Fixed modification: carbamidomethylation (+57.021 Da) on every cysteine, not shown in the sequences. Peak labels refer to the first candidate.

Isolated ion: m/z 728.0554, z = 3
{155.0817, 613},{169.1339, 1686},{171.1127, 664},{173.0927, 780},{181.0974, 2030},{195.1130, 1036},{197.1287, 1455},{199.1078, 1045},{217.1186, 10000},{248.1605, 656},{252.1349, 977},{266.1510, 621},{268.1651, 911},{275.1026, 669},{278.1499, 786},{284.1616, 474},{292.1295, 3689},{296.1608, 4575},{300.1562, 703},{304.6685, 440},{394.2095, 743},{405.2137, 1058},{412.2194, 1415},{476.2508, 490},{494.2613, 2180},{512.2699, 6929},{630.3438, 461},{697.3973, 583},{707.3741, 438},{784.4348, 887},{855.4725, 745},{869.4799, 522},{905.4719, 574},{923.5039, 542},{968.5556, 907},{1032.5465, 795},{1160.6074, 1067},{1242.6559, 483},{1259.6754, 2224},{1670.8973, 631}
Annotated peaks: y2 at 217.1186 | y5 at 512.2699 | b2 at 292.1295 | b3 at 405.2137 | b4 at 476.2508 | b10 at 1032.5465 | b11 at 1160.6074 | b12 at 1259.6754 | b12^2 at 630.3438 | b16 at 1670.8973 | y2-H2O at 199.1078 | y3-H2O at 300.1562 | y5-H2O at 494.2613 | y9-H2O at 905.4719 | b2-NH3 at 275.1026 | b12-NH3 at 1242.6559 | internal VP-CO at 169.1339 | internal PP at 195.1130 | internal VP at 197.1287 | internal PVS-H2O at 266.1510 | internal PPT-H2O at 278.1499 | internal PVS at 284.1616 | internal PPT at 296.1608 | internal PVSQ at 412.2194
Suggested sequence: YQLASGQKGVQVPVSQPPTPT 90%
Formula: C97H156N26O31 | Bond coverage: 8 of 20 | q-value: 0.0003 | Protein: Prolyl hydroxylase EGLN2 (EGLN2, Q96KS0) | Position in protein: 387-407 | Organism: Homo sapiens | Precursor neutral mass: 2181.144 Da

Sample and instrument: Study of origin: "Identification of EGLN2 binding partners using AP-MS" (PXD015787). Biological source: Homo sapiens. Sample details: material: cell lysate GST pull-down; extract: GST affinity purification, tryptic peptides. Proteins were digested with trypsin. Mass spectrometer: Q Exactive. Fragmentation method: HCD.